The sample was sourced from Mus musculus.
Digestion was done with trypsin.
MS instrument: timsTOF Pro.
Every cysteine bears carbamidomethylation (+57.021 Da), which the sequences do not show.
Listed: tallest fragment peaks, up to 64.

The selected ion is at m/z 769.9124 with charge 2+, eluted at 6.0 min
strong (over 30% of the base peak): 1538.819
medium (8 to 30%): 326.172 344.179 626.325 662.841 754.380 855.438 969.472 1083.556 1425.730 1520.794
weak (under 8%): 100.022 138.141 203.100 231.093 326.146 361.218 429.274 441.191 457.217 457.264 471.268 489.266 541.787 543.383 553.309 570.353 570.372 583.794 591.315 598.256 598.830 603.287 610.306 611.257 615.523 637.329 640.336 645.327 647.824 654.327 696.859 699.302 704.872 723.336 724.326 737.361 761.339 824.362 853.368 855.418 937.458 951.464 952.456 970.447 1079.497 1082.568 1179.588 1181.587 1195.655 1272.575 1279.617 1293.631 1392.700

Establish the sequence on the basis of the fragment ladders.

A precursor at m/z 769.9124 with charge 2+ means a neutral mass of 1537.810 Da.

y ladder as read from the C-terminus, with water plus a proton (19.018) as the base:
y? 489.266: +470.248 = a gap that this step does not resolve
y? 626.325: +137.059 = H
y? 754.380: +128.055 = Q
y? 855.438: +101.058 = T
y? 969.472: +114.034 = N
y? 1082.568: +113.096 = L/I
y? 1195.655: +113.087 = L/I
y? 1425.730: +230.075 = possibly E + T
Delta mass, final y ion to intact peptide (MH+): 113.09 = L/I

Stepping through the b ions from the N-terminus, beginning from a proton (1.007):
b? 344.179: +343.172 = a gap that this step does not resolve
b? 457.264: +113.085 = L/I
b? 570.353: +113.089 = L/I
b? 1179.588: +609.235 = a gap that this step does not resolve
b? 1293.631: +114.043 = N
b? 1392.700: +99.069 = V
Remainder from the last b ion to MH+ minus water: 128.11 = K

The complement of y 489.266 lies 129.03 from b 1179.588: E

Reading, N- to C-terminus: L<gap 230.075>LLNTQHENVK (unresolved stretches are given as masses). L is written for L/I.

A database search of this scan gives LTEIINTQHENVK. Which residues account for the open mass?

- TE: calculated 230.090, observed 230.075
The peptide's calculated mass is 1537.810 Da.

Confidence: 99%
Peak assignments:
y4	489.266
y5	626.325
y6	754.380
y7	855.438
y8	969.472
y9	1082.568
y9^2	541.787
y10	1195.655
y11^2	662.841
y12	1425.730
b3	344.179
b4	457.264
b5	570.353
b10	1179.588
b11	1293.631
b12	1392.700
b12^2	696.859
y6-NH3	737.361
y8-H2O	951.464
y8-NH3	952.456
y11-NH3^2	654.327
b3-H2O	326.172
p	1538.819